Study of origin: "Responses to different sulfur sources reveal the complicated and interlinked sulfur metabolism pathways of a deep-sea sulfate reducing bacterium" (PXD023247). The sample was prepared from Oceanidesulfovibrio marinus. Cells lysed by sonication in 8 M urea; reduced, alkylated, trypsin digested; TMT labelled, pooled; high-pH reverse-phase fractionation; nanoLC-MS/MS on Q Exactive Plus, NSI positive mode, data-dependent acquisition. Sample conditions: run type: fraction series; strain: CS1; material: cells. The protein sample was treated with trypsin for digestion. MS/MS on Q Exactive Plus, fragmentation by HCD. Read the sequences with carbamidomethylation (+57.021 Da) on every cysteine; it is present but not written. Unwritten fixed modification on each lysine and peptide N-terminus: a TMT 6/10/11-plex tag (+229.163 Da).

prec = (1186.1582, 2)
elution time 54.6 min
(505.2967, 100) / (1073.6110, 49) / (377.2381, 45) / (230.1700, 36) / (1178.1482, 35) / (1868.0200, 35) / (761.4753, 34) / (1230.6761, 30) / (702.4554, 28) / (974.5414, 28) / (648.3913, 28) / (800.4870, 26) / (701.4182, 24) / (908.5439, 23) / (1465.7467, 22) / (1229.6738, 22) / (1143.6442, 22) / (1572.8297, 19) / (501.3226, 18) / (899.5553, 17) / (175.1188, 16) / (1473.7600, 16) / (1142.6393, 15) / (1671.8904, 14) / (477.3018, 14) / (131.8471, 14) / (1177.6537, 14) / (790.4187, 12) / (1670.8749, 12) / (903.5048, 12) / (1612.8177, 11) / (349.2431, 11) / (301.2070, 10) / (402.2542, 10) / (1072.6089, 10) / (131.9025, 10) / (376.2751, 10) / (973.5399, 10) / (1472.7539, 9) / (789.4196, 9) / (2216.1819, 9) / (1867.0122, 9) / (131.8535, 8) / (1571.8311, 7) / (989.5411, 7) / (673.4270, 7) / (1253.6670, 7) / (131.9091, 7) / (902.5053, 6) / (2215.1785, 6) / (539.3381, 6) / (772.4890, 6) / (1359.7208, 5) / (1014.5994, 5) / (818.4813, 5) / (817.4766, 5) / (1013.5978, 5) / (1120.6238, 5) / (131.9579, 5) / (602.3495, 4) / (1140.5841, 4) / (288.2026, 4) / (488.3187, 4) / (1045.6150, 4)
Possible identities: {"FQPVVVNEPSVEDTISILR": "confident"}
Formula: C104[13C]4H176N25[15N]O33
Cleavages seen: 13 of 18
Protein: Chaperone protein ClpB (clpB, A0ABX6NDD3)
Residues: 338-356
Organism: Oceanidesulfovibrio marinus
Annotation: {"y1": 175.1188, "intact tag": 230.1700, "y2": 288.2026, "a1": 349.2431, "b1": 377.2381, "a2": 477.3018, "y4": 488.3187, "b2": 505.2967, "b3": 602.3495, "a4": 673.4270, "b4": 701.4182, "y6": 702.4554, "a5": 772.4890, "b5": 800.4870, "y7": 817.4766, "y7 iso1": 818.4813, "b6": 899.5553, "b7": 1013.5978, "b7 iso1": 1014.5994, "b8": 1142.6393, "prec-17^2+": 1177.6537, "prec-17^2+ iso1": 1178.1482, "y11": 1229.6738, "y11 iso1": 1230.6761, "y13": 1472.7539, "y13 iso1": 1473.7600, "y14": 1571.8311, "y17": 1867.0122}